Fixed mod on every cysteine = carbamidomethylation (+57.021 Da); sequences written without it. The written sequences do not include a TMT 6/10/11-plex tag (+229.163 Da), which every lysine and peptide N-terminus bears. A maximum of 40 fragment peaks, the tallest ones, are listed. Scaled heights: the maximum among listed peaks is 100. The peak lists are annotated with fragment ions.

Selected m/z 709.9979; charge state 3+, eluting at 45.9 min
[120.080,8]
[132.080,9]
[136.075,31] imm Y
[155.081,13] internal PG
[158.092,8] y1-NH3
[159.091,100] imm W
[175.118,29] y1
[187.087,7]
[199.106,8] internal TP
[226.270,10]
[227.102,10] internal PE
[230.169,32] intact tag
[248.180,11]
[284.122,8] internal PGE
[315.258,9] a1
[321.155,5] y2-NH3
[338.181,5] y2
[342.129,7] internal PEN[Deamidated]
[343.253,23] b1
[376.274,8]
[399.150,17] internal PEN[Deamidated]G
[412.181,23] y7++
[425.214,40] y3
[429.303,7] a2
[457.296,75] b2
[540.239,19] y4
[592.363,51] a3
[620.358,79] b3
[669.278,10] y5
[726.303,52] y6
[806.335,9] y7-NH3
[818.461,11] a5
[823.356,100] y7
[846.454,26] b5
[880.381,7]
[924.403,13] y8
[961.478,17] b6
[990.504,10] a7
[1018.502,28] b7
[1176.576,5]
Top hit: LNYPEN[Deamidated]GWTPGEDSYR - 99%
PTMs: deamidation on N6; Elemental formula: C92[13C]4H135N22[15N]O32; Calculated monoisotopic mass: 2126.9748 Da; Matched intensity: 93%; Backbone bonds with an ion: 14 of 15; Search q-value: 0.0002; Precursor neutral mass: 2126.972 Da; Stretches of unproven order: P4-E5

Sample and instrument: The analysed material came from Homo sapiens. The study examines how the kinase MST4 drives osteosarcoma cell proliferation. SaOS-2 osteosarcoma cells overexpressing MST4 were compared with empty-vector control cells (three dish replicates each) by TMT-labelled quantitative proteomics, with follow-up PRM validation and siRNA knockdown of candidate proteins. The sample: strain: SaOS-2; material: osteosarcoma cells; tmt mix: MST4 overexpression and empty vector control, three replicates each. Proteolytic enzyme: trypsin. MS instrument: Orbitrap Fusion | fragmentation: HCD.